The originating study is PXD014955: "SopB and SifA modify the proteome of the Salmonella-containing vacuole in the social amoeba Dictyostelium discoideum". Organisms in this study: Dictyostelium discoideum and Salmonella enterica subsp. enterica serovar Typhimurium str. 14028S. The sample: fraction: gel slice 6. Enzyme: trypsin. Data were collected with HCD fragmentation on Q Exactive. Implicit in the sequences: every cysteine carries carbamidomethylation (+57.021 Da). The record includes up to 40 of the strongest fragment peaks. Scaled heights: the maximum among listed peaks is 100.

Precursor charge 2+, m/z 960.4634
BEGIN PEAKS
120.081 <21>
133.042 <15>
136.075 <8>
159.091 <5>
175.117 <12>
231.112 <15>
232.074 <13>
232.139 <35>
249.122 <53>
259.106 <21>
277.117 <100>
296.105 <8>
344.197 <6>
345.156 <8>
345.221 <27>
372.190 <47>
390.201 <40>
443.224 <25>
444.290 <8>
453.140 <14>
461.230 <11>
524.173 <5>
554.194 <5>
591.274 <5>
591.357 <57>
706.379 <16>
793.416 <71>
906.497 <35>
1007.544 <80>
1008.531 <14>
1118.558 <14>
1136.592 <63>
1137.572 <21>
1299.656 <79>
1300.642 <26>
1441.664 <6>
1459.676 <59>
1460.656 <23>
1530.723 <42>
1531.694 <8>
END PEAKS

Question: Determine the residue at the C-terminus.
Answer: Arginine [R].

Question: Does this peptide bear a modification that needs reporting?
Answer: None.

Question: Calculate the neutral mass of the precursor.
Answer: 1918.912 Da, i.e. (m/z − 1.00728) × 2.

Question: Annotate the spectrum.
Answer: 120.081 Imm-F; 133.042 Imm-C(cam); 136.075 Imm-Y; 175.117 y(1); 232.074 int AC; 232.139 y(2); 249.122 a(2); 259.106 b(2)-18; 277.117 b(2); 345.156 int LAC; 345.221 y(3); 372.190 b(3)-18; 390.201 b(3); 443.224 b(4)-18; 444.290 y(4); 453.140 int CYE; 461.230 b(4); 591.357 y(5); 706.379 y(6); 793.416 y(7); 906.497 y(8); 1007.544 y(9); 1136.592 y(10); 1299.656 y(11); 1441.664 y(12)-18; 1459.676 y(12); 1530.723 y(13)

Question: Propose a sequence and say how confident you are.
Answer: EFLACYETISDFVLGR
Confidence: 99%

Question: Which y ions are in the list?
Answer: y1, y2, y3, y4, y5, y6, y7, y8, y9, y10, y11, y12 and y13.

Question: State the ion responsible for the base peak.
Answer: m/z 277.117 = b(2); the first 2 residues (EF), charge 1+.